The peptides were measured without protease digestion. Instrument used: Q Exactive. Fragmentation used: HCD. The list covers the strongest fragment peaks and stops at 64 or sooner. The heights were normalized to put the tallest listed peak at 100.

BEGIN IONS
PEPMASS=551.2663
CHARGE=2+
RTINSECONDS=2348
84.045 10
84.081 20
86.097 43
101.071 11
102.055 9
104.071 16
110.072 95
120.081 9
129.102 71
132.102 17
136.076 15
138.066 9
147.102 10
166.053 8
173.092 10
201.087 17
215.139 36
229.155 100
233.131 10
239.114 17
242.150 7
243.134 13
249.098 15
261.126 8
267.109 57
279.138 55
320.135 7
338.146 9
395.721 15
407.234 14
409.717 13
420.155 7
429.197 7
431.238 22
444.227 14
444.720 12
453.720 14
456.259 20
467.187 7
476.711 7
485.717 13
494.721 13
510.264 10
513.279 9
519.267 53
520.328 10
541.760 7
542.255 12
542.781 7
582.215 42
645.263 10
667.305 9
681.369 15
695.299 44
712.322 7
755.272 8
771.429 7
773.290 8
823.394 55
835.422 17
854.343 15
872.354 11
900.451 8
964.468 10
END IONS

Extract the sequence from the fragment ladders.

Precursor (2+) at m/z 551.2663: neutral mass 1100.518 Da.

We read the y series from the C-terminus, starting from water plus a proton (19.018):
y1 132.102: +113.084 = L/I
y2 279.138: +147.036 = M(+15.99)
y3 407.234: +128.096 = K
y 835.422: +428.188 = an unassigned stretch
y 964.468: +129.046 = E
Intact peptide (MH+) less the final y ion: 137.06 = H

The b-ion series, read from the N-terminus, with a start of 1.007 (one proton):
b2 267.109: +266.102 = maybe E + H; order not shown
b3 338.146: +71.037 = A
b4 467.187: +129.041 = E
b5 582.215: +115.028 = D
b6 695.299: +113.084 = L/I
b7 823.394: +128.095 = K
Delta (MH+ - H2O - last b): 260.12 = maybe L/I + M(+15.99), or P + Y; order not shown

The matching sequence is HEAEDLKM(ox)L, which has a calculated mass of 1100.517 Da. The ladders do not distinguish L from I.

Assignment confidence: almost certain
Interpreted peaks: {"84.045": "E-H2O immonium", "84.081": "K-NH3 immonium", "86.097": "L/I immonium", "102.055": "E immonium", "110.072": "H immonium", "132.102": "y1", "173.092": "int(EA-CO)", "201.087": "int(EA)", "215.139": "y2-CH4SO", "239.114": "a2", "249.098": "b2-H2O", "261.126": "y2-H2O", "267.109": "b2", "279.138": "y2", "320.135": "b3-H2O", "338.146": "b3", "407.234": "y3", "429.197": "int(AEDL)", "467.187": "b4", "476.711": "b8-H2O++", "485.717": "b8++", "519.267": "precursor-CH4SO++", "542.255": "precursor-H2O++", "582.215": "b5", "667.305": "a6", "695.299": "b6", "771.429": "y7-CH4SO", "823.394": "b7", "835.422": "y7", "964.468": "y8"}